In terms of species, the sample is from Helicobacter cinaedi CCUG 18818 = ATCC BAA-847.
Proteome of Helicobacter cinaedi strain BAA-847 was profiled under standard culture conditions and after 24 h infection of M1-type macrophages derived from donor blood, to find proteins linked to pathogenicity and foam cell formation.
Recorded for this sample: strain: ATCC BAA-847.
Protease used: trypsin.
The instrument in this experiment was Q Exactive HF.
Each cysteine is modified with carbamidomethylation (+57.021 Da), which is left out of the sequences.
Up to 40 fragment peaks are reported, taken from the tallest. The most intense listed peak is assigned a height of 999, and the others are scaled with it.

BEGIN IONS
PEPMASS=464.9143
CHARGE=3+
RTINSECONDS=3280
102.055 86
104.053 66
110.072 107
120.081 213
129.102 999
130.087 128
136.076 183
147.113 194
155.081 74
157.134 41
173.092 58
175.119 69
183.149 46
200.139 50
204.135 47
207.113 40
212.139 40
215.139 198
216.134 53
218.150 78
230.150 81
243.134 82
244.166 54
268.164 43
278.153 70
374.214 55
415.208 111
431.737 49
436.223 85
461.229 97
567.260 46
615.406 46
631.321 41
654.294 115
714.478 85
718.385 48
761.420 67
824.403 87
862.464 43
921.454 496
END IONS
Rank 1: LETKPGISMSAMK [99%]
Elemental formula: C59H105N15O19S2 | Theoretical neutral mass: 1391.7153 Da | Explained intensity: 62% | Bond coverage: 8 of 12 | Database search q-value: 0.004 | Neutral mass: 1391.721 Da | Cleavage: one end was not made by the enzyme | Order not fixed by the main ion series: L1-E2, T3-K4, G6-I7, S10-A11
Marked peaks:
147.113: y1 +K
278.153: y2 +M
436.223: y4 +SA
567.260: y5 +M
654.294: y6 +S
824.403: y8 +GI
921.454: y9 +P
461.229: y9(2+)
243.134: b2 +LE
129.102: y1-H2O
130.087: y1-NH3
631.321: y12-H2O(2+)
215.139: a2
268.164: int(PGI)
102.055: imm E
104.053: imm M